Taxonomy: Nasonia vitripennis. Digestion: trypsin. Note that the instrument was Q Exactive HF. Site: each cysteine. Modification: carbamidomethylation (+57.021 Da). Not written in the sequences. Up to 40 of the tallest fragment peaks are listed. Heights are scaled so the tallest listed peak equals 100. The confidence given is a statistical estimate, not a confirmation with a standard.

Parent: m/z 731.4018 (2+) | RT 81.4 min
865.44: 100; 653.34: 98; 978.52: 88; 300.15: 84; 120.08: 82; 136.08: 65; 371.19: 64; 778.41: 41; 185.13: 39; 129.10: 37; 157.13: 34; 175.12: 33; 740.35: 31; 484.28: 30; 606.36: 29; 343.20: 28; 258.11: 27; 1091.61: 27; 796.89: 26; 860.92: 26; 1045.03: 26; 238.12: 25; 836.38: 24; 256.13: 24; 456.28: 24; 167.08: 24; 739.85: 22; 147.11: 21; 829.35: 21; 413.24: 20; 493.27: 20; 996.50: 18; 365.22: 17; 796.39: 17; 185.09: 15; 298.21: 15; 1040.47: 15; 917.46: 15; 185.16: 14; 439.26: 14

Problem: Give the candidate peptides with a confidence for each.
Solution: {"LADALLSGDLGAFAK": "99%"}

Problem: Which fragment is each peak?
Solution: 120.08 (immonium F) | 129.10 (y1-H2O+) | 147.11 (y1+) | 157.13 (a2+) | 185.13 (b2+) | 258.11 (int(ADA)) | 298.21 (int(ALL)) | 300.15 (b3+) | 343.20 (a4+) | 365.22 (y3+) | 371.19 (b4+) | 413.24 (int(DALL)) | 456.28 (a5+) | 484.28 (b5+) | 493.27 (y5+) | 606.36 (y6+) | 778.41 (y8+) | 865.44 (y9+) | 978.52 (y10+) | 1091.61 (y11+)

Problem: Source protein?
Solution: Protein DDI1 homolog 2 (A0A7M7PUV2), residues 151 to 165; the same sequence is also encoded elsewhere (other genes: 1).

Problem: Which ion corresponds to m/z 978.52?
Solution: For m/z 978.52, the assignment is y10+: the last 10 residues (LSGDLGAFAK), charge 1+.